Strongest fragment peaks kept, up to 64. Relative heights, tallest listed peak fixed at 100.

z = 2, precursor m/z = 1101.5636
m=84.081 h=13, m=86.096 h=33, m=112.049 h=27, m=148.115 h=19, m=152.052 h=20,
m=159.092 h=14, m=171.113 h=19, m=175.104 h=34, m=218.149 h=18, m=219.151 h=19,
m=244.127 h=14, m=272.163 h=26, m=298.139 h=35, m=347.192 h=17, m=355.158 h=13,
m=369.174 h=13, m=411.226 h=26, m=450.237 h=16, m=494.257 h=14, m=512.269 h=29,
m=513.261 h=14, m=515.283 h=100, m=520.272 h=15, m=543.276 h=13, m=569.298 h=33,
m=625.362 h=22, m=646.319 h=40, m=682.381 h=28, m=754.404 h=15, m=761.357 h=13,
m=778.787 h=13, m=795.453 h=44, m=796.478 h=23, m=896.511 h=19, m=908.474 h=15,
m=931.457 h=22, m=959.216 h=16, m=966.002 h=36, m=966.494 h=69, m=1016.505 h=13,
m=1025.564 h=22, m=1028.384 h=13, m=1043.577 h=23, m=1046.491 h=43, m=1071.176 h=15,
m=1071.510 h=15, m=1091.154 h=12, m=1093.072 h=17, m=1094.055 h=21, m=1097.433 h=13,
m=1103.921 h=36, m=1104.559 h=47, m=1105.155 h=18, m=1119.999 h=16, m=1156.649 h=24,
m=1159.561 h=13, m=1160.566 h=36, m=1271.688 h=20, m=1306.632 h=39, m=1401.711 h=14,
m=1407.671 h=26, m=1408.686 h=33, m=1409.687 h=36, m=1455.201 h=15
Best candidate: GITPEALLTFIDGLDMPAEAK [0.99]
Modified residues: none; Elemental formula: C99H160N22O32S; Calculated mass: 2201.1290 Da; Error: -7.4 ppm; Backbone bonds with an ion: 14 of 20; Taxon: Pseudomonas putida; Precursor neutral mass: 2201.113 Da; Stretches of unproven order: G1-I2, P4-A6, G13-L14, P17-A18, A20-K21
What each peak is: 84.081 (immonium K-NH3), 86.096 (immonium L/I), 171.113 (b2), 218.149 (y2), 272.163 (b3), 298.139 (internal PEA), 347.192 (y3), 369.174 (internal PAEA), 411.226 (internal PEAL), 515.283 (y5), 569.298 (b6), 646.319 (y6), 682.381 (b7), 761.357 (y7), 795.453 (b8), 896.511 (b9), 908.474 (y17-H2O++), 931.457 (y9), 966.002 (y18++), 1016.505 (y19++), 1025.564 (b10-H2O), 1043.577 (b10), 1046.491 (y10), 1093.072 (prec-NH3++), 1156.649 (b11), 1159.561 (y11), 1271.688 (b12), 1306.632 (y12), 1407.671 (y13), 1408.686 (y13 isotope), 1409.687 (y13 2nd isotope)

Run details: The biological source of the sample is Pseudomonas putida KT2440. The digesting enzyme was trypsin. These spectra were measured on 6550 iFunnel Q-TOF LC/MS.